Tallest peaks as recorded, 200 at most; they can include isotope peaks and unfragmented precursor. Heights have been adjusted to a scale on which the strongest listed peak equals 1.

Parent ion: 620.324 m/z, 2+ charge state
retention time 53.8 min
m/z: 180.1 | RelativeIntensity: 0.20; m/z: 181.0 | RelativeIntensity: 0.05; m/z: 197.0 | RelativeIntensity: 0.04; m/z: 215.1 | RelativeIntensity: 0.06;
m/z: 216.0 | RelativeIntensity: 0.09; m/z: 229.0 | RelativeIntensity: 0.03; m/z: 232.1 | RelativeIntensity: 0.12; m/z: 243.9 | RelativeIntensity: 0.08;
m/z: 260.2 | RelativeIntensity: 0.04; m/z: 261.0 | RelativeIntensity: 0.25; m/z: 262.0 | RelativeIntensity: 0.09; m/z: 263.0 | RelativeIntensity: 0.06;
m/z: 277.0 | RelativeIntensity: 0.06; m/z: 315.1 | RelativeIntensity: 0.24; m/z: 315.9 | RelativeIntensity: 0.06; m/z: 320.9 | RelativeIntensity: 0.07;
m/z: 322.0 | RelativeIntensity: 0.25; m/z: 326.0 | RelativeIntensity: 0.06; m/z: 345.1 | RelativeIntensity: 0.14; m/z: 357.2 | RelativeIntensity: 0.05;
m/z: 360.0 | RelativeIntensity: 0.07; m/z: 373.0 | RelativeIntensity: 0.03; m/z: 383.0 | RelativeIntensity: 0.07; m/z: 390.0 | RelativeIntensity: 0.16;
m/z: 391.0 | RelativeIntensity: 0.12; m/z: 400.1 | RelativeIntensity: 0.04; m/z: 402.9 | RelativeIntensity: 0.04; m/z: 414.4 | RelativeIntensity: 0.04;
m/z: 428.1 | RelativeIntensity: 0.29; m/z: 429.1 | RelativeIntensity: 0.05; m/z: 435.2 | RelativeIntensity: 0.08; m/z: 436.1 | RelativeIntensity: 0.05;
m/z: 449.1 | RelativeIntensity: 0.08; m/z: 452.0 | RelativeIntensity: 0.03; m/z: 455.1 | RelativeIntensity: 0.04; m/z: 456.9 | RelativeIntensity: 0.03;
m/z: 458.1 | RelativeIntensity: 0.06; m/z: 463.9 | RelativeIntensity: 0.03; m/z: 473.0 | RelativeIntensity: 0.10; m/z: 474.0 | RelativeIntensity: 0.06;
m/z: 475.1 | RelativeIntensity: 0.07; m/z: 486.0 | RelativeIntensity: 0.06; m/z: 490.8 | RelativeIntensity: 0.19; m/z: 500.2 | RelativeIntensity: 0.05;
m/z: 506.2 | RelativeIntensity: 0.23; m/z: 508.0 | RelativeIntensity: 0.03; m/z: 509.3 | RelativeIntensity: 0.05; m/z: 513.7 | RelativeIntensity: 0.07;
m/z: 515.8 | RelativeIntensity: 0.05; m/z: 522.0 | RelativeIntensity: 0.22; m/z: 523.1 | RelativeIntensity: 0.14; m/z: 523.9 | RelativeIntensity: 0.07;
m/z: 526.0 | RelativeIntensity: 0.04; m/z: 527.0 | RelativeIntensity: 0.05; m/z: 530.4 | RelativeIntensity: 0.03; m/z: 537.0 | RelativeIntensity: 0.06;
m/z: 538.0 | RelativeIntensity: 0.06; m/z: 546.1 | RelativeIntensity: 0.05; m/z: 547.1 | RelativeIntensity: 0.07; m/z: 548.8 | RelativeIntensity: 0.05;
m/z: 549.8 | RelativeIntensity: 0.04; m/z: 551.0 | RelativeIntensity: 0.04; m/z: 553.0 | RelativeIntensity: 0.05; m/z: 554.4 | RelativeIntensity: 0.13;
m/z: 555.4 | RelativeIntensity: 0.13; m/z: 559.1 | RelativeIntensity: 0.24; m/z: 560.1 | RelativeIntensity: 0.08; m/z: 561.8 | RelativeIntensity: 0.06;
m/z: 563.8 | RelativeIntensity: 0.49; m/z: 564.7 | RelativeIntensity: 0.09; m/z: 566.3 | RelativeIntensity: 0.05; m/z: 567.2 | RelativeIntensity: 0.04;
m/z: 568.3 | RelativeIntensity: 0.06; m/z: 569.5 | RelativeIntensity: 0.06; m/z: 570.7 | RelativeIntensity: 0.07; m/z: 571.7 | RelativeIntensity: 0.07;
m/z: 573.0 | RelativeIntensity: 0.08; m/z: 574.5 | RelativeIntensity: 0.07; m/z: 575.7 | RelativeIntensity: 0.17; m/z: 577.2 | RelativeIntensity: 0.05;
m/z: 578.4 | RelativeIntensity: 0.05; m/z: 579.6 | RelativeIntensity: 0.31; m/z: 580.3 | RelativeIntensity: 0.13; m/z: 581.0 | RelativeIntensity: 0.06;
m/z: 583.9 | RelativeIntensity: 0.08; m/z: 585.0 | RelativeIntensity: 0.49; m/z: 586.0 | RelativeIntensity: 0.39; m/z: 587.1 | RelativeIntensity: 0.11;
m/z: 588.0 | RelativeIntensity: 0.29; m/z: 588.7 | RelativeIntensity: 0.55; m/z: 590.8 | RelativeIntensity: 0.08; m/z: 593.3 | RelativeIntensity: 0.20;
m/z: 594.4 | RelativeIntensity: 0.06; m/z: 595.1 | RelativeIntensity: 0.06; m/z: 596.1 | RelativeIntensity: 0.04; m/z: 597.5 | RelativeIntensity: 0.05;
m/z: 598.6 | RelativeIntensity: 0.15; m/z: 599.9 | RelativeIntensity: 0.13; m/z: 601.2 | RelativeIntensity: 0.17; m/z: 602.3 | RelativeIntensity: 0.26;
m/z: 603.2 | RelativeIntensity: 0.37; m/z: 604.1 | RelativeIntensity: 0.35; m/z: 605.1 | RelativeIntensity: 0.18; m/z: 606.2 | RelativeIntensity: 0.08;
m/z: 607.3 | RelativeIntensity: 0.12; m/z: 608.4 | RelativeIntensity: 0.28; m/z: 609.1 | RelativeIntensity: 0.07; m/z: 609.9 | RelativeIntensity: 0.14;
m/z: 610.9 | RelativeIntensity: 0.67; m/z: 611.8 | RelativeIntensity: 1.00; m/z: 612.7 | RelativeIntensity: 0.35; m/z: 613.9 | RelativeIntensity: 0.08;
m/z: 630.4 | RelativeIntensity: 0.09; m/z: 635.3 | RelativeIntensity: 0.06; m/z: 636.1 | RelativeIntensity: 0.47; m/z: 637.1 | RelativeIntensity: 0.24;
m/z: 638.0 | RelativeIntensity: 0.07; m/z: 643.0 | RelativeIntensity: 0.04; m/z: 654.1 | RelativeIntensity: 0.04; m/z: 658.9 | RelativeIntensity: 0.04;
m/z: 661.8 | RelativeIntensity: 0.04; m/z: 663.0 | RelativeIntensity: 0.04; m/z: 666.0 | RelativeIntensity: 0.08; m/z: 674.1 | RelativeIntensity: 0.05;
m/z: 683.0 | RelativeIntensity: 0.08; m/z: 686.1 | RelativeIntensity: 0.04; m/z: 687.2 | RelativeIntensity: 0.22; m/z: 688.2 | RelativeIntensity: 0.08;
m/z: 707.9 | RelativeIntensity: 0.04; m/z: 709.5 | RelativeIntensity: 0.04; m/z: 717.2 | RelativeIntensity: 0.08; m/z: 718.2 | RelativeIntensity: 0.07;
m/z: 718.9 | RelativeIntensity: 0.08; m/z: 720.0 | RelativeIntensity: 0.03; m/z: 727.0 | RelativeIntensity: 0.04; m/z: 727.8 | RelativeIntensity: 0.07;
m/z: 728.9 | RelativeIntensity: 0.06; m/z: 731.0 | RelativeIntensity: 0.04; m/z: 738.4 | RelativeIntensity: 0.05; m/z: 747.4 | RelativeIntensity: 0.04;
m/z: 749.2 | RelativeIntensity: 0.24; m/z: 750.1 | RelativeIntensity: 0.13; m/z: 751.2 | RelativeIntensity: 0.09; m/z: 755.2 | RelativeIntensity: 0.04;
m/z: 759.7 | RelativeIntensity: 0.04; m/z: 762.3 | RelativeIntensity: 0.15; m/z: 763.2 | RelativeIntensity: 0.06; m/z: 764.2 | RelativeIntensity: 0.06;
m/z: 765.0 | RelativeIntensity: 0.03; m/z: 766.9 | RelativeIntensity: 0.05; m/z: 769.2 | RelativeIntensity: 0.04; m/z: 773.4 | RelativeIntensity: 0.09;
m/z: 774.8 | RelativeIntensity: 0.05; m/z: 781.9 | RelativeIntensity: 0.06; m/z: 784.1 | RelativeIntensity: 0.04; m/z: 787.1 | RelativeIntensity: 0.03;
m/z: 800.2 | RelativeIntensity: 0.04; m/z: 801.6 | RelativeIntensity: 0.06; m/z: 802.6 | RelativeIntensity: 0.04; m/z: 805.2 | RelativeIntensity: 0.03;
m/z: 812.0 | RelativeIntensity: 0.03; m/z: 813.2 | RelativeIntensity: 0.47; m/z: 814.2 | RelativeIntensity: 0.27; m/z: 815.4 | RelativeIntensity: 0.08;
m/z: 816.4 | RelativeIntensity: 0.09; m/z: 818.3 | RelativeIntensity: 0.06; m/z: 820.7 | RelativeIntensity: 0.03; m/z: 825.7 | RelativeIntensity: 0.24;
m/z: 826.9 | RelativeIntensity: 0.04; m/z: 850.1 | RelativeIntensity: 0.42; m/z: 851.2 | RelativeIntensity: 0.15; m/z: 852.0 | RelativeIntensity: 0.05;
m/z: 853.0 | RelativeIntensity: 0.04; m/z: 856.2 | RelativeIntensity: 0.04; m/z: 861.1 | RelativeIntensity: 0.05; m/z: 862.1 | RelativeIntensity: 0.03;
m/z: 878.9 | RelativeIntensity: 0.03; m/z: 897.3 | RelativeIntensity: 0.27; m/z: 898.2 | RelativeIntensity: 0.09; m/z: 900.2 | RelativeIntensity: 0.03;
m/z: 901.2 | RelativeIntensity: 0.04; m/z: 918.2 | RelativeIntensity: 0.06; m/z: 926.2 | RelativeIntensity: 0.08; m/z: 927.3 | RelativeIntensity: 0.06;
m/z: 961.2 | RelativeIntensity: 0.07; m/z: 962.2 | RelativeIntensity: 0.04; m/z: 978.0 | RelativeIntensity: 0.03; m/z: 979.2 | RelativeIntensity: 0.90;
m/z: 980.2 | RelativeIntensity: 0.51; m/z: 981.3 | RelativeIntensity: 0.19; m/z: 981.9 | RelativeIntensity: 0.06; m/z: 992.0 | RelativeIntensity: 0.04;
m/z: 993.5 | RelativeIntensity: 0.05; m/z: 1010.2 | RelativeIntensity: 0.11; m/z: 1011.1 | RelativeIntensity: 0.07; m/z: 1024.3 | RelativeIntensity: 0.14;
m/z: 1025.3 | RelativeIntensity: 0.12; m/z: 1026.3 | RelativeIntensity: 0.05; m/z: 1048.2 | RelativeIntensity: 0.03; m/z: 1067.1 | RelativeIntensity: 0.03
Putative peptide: LM(ox)ETINSIFR
Confidence in the match: confident
Modifications: oxidation on M2
Molecular formula: C54H90N14O17S
Explained intensity: 23%
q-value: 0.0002
Ions assigned: b2 = 261.0, y2 = 322.0, b3 = 390.0, y3 = 435.2, b4-18 = 473.0, b4 = 490.8, y4 = 522.0, y9^2 = 563.8, parent-18^2 = 610.9, y5 = 636.1, y5 isotope = 637.1, y6 = 749.2, y6 isotope = 750.1, b7 = 805.2, y7 = 850.1, y7 isotope = 851.2, y8 = 979.2, y8 isotope = 980.2

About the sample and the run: Digestion was done with trypsin. Fragmentation type: CID. Fragment tolerance: 0.5 m/z.